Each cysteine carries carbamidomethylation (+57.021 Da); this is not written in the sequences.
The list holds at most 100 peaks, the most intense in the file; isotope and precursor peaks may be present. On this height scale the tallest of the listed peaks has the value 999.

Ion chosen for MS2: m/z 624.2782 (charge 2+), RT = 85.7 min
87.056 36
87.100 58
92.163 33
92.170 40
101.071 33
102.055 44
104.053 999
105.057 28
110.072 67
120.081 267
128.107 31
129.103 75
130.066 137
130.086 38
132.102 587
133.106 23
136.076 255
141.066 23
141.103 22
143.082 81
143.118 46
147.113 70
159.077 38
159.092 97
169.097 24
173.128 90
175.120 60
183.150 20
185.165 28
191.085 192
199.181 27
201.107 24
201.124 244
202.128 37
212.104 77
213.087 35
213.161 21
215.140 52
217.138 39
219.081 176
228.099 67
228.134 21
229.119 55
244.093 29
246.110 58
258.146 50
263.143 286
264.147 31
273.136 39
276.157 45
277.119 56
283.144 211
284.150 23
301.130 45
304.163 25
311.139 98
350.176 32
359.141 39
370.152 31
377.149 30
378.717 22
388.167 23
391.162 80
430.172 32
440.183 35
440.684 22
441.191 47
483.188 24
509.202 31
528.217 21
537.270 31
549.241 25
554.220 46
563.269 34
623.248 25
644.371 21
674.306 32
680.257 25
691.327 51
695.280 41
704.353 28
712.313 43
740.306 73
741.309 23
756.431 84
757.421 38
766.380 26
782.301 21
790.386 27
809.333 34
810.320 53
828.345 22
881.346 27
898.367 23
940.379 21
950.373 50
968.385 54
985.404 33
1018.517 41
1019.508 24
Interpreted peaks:
* 132.102 = y1 +I
* 263.143 = y2 +M
* 350.176 = y3 +S
* 311.139 = b2 +YF
* 440.183 = b3 +E
* 554.220 = b4 +N
* 740.306 = b5 +W
* 898.367 = b7 +SA
* 985.404 = b8 +S
* 809.333 = b6-H2O
* 810.320 = b6-NH3
* 881.346 = b7-NH3
* 968.385 = b8-NH3
* 283.144 = a2
* 712.313 = a5
* 141.066 = SA-H2O internal
* 159.077 = SA internal
* 191.085 = SM-CO internal
* 219.081 = SM internal
* 228.099 = SAS-H2O internal
* 244.093 = EN internal
* 246.110 = SAS internal
* 273.136 = NW-CO internal
* 277.119 = FE internal
* 301.130 = NW internal
* 377.149 = SASM internal
* 391.162 = FEN internal
* 430.172 = ENW internal
* 87.056 = imm(N)
* 102.055 = imm(E)
* 104.053 = imm(M)
* 120.081 = imm(F)
* 136.076 = imm(Y)
* 159.092 = imm(W)
* 105.057 = imm(M) isotope
* 133.106 = y1 isotope
* 264.147 = y2 isotope
* 284.150 = a2 isotope
* 741.309 = b5 isotope
Peptide call: YFENWSASMI 99%
Modifications: none | Calculated mass: 1246.5329 Da | Mass error: +7.2 ppm | Matched intensity: 62% | Cleavages seen: 7 of 9 | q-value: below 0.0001 | Measured neutral mass: 1246.542 Da | Stretches of unproven order: Y1-F2, S6-A7

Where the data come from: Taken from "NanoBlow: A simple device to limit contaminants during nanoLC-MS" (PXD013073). The sample comes from Mus musculus. Conditions of this sample: material: brain tryptic digest; dose: 100 ng peptide injected. Proteins were subjected to digestion with trypsin. Fragment spectra were generated by HCD and measured on Q Exactive.